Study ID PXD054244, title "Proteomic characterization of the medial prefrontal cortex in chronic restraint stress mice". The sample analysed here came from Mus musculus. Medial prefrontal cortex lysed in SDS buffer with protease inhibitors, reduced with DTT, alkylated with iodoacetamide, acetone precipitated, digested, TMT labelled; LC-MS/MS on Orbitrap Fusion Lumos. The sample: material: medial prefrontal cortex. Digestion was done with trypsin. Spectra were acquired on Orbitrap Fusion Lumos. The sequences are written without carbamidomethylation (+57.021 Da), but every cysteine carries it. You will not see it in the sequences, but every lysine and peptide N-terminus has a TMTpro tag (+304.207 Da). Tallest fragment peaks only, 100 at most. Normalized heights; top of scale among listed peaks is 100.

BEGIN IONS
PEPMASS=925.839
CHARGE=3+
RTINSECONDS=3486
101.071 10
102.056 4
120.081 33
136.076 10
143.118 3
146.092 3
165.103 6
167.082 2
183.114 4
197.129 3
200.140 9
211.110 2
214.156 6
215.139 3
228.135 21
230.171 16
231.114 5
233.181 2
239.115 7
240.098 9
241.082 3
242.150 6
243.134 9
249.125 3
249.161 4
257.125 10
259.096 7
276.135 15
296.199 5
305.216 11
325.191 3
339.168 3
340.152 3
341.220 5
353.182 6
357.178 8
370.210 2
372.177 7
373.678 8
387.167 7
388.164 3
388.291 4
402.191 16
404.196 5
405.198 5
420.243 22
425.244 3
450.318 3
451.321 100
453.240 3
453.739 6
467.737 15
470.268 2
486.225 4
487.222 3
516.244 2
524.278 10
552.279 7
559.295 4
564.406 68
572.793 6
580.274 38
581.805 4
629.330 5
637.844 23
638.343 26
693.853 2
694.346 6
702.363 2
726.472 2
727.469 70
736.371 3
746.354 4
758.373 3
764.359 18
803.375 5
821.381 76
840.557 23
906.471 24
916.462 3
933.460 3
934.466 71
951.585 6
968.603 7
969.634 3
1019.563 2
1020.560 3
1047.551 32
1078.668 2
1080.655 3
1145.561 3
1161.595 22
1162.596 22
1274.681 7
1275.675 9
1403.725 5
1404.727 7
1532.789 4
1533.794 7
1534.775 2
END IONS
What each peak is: 451.321 y1 | 821.381 b5 | 934.466 b6 | 727.469 y3 | 564.406 y2 | 580.274 b2 | 120.081 imm. F | 1047.551 b7 | 906.471 a6 | 840.557 y4 | 1162.596 b8 M+1 | 1161.595 b8 | 420.243 b1 | 228.135 int. LN | 764.359 b4 | 276.135 int. FQ | 305.216 whole tag | 136.076 imm. Y | 101.071 imm. Q | 257.125 int. QQ | 243.134 int. LE | 1275.675 b9 M+1 | 200.140 int. LN-28 | 357.178 int. NLE | 552.279 a2 | 259.096 int. EE | 1274.681 b9 | 1404.727 b10 M+1 | 372.177 int. LEE | 242.150 int. QL | 214.156 int. QL-28 | 951.585 y5-17 | 803.375 b5-18 | 1403.725 b10 | 341.220 int. ILN | 404.196 int. FQQ | 102.056 imm. E | 746.354 b4-18 | 486.225 int. NLEE | 916.462 b6-18 | 241.082 int. EE-18 | 215.139 int. LE-28 | 339.168 int. NLE-18 | 370.210 int. QQL
Peptide: DCPSGILNLEEFQQLYIK
Chance of being right: 0.99
Calculated mass: 2774.4810 Da
Share of listed intensity explained: 73%
Bond coverage: 13 of 17
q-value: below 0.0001
Source protein: Hippocalcin-like protein 4 (Hpcal4, Q8BGZ1)
Position in protein: 37-54
Residues whose order the peaks leave open: P3-S4, E11-Q14